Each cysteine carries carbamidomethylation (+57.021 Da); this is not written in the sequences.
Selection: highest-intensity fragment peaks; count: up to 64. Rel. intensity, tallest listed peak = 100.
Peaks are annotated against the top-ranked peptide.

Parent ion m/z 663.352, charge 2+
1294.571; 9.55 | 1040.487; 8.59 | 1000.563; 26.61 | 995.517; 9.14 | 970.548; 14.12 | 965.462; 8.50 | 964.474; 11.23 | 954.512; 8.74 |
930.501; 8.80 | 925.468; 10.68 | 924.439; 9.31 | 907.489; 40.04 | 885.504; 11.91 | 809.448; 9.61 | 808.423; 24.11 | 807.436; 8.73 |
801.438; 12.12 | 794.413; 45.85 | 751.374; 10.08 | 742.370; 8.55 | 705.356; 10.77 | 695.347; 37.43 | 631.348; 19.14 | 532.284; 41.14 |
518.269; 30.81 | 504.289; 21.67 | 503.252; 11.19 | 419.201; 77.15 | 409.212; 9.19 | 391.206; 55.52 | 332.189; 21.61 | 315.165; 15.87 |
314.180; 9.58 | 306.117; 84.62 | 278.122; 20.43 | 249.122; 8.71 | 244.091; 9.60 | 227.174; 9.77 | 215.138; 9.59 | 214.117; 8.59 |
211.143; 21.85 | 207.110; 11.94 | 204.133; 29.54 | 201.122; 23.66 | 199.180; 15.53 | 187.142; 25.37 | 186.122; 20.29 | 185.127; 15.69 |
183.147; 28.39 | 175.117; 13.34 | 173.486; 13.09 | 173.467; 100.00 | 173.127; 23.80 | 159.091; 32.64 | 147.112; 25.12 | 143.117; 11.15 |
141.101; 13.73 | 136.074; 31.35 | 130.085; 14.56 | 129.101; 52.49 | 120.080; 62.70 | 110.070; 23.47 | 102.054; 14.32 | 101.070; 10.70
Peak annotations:
147.112 y1
204.133 y2
332.189 y3
518.269 y4
631.348 y5
794.413 y6
907.489 y7
306.117 b3
419.201 b4
532.284 b5
695.347 b6
808.423 b7
129.101 y1-H2O
130.085 y1-NH3
186.122 y2-H2O
314.180 y3-H2O
315.165 y3-NH3
278.122 a3
391.206 a4
504.289 a5
199.180 internal II-CO
227.174 internal II
101.070 imm. Q
110.070 imm. H
136.074 imm. Y
159.091 imm. W
Peptide call: (-17.03)-QGHIIYIWQGK
Est. probability: 0.99
Alternatives: none in contention
Formula: C64H92N16O15
Theoretical neutral mass: 1324.6928 Da
Bonds covered: 8 of 10
Neutral mass: 1324.689 Da
Stretches of unproven order: Q1-H3

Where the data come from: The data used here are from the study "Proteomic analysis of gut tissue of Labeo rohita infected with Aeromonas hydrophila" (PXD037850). The material is from Labeo rohita. Conditions of this sample: material: intestine tissue; treatment: vehicle (PBS injection); time: 48 hours post infection. The proteins underwent trypsin digestion. Instrument used: Orbitrap Fusion. Fragmentation used: HCD.